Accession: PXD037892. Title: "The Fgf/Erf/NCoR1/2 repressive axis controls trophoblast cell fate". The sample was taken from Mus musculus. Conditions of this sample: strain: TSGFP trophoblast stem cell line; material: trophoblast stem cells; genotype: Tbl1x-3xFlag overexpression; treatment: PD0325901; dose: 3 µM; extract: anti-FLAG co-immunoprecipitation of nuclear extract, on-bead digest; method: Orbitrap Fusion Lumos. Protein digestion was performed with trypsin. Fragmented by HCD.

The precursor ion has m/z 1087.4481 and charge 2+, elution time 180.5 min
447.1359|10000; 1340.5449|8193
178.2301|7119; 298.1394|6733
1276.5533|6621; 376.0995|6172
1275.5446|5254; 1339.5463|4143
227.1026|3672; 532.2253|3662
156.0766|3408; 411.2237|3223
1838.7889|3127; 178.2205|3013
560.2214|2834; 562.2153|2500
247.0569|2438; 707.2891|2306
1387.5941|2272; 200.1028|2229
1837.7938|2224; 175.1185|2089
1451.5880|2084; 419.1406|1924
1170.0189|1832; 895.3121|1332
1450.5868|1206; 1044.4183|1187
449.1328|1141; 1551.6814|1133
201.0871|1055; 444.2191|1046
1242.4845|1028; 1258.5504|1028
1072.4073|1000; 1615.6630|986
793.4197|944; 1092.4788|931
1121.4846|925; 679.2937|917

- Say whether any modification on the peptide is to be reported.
  Yes. Mods: methylthio (MMTS) blocking on C1, oxidation on M13 and methylthio (MMTS) blocking on C16.

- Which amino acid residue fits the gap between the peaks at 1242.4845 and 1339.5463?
  The gap amounts to 97.0618; the matching residue is proline (P) at residue mass 97.0528.

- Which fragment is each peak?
  156.0766 [y1]; 247.0569 [b2]; 298.1394 [int(PEA)]; 376.0995 [b3]; 411.2237 [int(PEAL)]; 419.1406 [a4]; 447.1359 [b4]; 532.2253 [a5]; 560.2214 [b5]; 562.2153 [y5]; 679.2937 [a6]; 707.2891 [b6]; 895.3121 [y8]; 1242.4845 [y11]; 1275.5446 [y12-CH4SO]; 1276.5533 [y12-CH4SO 13C]; 1339.5463 [y12]; 1450.5868 [y13-NH3]; 1451.5880 [y13-NH3 13C]

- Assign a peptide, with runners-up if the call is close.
  #1 C(+45.99)PEALFQPSFLGM(+15.99)ESC(+45.99)GIH - 99%

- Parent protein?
  Actin, cytoplasmic 2 (Actg1, P63260), residues 257 to 275 (not unique: other genes encoding it, 1).